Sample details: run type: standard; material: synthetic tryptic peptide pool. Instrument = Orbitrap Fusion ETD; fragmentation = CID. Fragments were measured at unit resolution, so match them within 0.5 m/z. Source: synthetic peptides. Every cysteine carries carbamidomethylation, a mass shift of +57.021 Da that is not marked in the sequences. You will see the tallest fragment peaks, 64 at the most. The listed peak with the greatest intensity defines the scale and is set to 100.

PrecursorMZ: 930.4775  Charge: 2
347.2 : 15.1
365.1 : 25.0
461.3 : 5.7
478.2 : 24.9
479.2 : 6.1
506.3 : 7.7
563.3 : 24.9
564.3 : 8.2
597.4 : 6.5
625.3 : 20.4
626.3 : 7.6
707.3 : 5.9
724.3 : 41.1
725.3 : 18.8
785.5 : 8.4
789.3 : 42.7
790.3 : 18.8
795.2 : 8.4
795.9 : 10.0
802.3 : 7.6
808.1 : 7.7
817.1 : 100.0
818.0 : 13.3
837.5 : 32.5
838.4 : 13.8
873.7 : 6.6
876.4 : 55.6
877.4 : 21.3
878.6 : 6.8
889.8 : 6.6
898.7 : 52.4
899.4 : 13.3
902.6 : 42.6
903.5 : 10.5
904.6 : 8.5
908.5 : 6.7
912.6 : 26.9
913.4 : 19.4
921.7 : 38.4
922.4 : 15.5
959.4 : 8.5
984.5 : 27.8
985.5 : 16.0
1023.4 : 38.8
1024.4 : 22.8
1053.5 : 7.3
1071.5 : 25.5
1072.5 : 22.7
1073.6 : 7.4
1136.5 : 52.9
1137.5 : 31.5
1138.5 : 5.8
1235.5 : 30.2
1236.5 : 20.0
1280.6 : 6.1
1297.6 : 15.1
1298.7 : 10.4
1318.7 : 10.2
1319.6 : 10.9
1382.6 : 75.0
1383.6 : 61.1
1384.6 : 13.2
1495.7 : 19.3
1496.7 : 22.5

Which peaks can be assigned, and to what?
- 506.3: y4
- 563.3: y5 +G
- 789.3: y7 +PE
- 876.4: y8 +S
- 1023.4: y9 +M[Oxidation]
- 1136.5: y10 +I
- 1235.5: y11 +V
- 1382.6: y12 +F
- 1495.7: y13 +I
- 817.1: y14(2+) +H
- 873.7: y15(2+) +L
- 365.1: b3 +NLH
- 478.2: b4 +I
- 625.3: b5 +F
- 724.3: b6 +V
- 837.5: b7 +I
- 984.5: b8 +M[Oxidation]
- 1071.5: b9 +S
- 1297.6: b11 +PE
- 347.2: b3-H2O
- 461.3: b4-NH3
- 707.3: b6-NH3
- 1053.5: b9-H2O
- 1280.6: b11-NH3
- 597.4: a5
- 921.7: prec-H2O(2+)
- 922.4: prec-NH3(2+)
- 479.2: b4 13C
- 564.3: y5 13C
- 626.3: b5 13C
- 725.3: b6 13C
- 790.3: y7 13C
- 838.4: b7 13C
- 877.4: y8 13C
- 985.5: b8 13C
- 1024.4: y9 13C
- 1137.5: y10 13C
- 1236.5: y11 13C
- 1298.7: b11 13C
- 1383.6: y12 13C
- 1496.7: y13 13C

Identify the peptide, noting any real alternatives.
NLHIFVIM[Oxidation]SPEGPSFR
Match probability: 99%
Competing matches: none

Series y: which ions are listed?
y4, y5, y7, y8, y9, y10, y11, y12, y13, y14 and y15.

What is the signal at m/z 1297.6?
m/z 1297.6 is assigned as b11, that is, the first 11 residues (NLHIFVIMSPE), charge 1+.